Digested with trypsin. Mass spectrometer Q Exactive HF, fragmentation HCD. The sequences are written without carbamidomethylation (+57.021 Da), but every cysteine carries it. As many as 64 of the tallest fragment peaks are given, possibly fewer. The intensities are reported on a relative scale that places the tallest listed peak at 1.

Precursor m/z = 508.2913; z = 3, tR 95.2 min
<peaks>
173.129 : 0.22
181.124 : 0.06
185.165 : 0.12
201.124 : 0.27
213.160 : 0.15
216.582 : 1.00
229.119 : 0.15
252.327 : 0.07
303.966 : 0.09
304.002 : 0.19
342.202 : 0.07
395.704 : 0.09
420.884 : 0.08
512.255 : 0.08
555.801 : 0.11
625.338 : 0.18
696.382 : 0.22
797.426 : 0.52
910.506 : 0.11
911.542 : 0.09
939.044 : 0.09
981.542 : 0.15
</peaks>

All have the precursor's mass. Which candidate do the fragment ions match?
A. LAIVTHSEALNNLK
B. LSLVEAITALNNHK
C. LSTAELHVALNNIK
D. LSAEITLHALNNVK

Candidate B.

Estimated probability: 99%
Ion assignments: 173.13 -> a2, 185.17 -> int. LV-CO, 201.12 -> b2, 213.16 -> int. LV, 229.12 -> int. VE, 342.20 -> int. LVE, 512.26 -> y4, 555.80 -> y10 2+, 625.34 -> y5, 696.38 -> y6, 797.43 -> y7, 910.51 -> y8, 981.54 -> y9